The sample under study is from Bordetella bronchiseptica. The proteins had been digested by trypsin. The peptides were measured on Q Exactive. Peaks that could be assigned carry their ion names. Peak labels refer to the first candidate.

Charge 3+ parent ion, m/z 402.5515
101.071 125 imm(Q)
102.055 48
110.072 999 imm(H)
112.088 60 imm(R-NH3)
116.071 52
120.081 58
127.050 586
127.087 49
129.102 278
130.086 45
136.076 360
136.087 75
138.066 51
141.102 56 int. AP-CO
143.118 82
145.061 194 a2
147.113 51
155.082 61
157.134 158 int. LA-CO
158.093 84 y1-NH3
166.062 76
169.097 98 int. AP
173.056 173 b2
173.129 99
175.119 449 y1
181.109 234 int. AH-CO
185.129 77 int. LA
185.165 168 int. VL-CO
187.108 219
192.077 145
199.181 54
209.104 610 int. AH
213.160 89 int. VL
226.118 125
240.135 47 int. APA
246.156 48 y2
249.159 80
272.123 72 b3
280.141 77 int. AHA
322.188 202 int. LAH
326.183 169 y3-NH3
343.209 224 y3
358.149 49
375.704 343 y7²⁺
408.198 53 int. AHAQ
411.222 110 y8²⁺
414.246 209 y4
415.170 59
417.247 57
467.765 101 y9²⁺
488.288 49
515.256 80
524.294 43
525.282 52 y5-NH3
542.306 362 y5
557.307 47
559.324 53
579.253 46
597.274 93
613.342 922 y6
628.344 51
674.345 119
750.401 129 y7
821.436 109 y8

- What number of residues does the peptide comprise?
  A total of 12 residues.

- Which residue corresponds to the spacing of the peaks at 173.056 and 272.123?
  The step is 99.067; valine (V) has residue mass 99.068 and matches it.

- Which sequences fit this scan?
  GDVLAHAQAPAR
Certainty: confident, 99%

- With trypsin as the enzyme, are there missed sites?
  None.